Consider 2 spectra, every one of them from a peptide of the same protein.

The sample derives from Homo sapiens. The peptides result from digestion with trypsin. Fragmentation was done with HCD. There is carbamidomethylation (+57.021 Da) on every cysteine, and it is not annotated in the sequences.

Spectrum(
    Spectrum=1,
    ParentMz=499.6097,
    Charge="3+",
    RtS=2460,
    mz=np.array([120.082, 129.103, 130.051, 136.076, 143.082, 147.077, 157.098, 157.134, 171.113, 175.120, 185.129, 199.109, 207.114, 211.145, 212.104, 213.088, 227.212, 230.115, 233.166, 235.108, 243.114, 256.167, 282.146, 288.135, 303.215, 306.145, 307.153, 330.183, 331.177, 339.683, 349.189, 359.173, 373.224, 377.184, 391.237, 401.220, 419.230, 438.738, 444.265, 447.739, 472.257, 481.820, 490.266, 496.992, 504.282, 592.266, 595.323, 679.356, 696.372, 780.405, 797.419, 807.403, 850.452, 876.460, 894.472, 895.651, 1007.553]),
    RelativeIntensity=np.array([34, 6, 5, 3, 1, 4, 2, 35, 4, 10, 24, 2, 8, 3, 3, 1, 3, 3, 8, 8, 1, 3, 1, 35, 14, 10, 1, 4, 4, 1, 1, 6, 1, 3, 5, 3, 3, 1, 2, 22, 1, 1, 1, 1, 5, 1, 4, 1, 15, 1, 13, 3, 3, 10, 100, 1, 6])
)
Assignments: 120.082 = imm(F), 136.076 = imm(Y), 143.082 = internal-AA, 157.134 = a2+, 171.113 = internal-PT-CO, 175.120 = y1+, 185.129 = b2+, 199.109 = internal-PT, 207.114 = internal-SF-CO, 211.145 = internal-IP, 212.104 = internal-AAS-H2O, 230.115 = internal-AAS, 235.108 = internal-SF, 256.167 = b3+, 288.135 = internal-ASF-H2O, 303.215 = y2+, 306.145 = internal-ASF, 339.683 = y5-H2O++, 377.184 = internal-AASF, 419.230 = internal-ASFI, 438.738 = y7-H2O++, 447.739 = y7++, 472.257 = b5-H2O+, 490.266 = b5+, 504.282 = y8++, 592.266 = internal-PTTYE, 595.323 = y4+, 696.372 = y5+, 797.419 = y6+, 876.460 = y7-H2O+, 894.472 = y7+, 1007.553 = y8+
Candidates:
1) LAASFIPTTYEKR | 0.99

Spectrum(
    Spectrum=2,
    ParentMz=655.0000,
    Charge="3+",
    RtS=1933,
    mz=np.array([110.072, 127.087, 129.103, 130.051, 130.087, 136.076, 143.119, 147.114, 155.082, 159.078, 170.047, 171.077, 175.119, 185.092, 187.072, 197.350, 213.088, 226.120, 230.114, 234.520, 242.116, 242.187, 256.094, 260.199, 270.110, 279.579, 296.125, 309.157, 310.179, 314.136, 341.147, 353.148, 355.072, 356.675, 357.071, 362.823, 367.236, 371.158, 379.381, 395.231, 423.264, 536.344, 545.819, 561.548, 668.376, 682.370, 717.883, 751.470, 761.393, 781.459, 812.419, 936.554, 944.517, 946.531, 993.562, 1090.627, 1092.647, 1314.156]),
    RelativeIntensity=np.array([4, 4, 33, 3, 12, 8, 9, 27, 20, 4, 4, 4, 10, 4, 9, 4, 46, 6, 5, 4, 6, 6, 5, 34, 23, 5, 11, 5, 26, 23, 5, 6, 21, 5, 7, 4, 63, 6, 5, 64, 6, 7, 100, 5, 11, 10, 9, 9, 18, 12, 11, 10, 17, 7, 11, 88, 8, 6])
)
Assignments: 127.087 = internal-GP-CO, 129.103 = y1-H2O+, 130.087 = y1-NH3+, 136.076 = imm(Y), 147.114 = y1+, 155.082 = internal-GP, 159.078 = internal-SA, 185.092 = internal-PD-CO, 187.072 = internal-GE, 213.088 = internal-PD, 226.120 = b3+, 242.187 = internal-KL, 270.110 = internal-GPD, 296.125 = internal-PDT-H2O, 310.179 = y2+, 314.136 = internal-PDT, 341.147 = b4+, 367.236 = y6-H2O++, 371.158 = internal-GPDT, 423.264 = y3+, 536.344 = y4+, 545.819 = y10++, 682.370 = y13++, 717.883 = y14++, 751.470 = y6+, 761.393 = y15++, 936.554 = y8+, 993.562 = y9+, 1090.627 = y10+
Candidates:
1) AGPDTSASGEPGANSKLLYK | 0.99

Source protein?
Sphingomyelin phosphodiesterase 3 (SMPD3, Q9NY59).

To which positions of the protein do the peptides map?
LAASFIPTTYEKR (34-46), AGPDTSASGEPGANSKLLYK (307-326).

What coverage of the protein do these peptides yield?
A total of 33 of 655 residues (5%).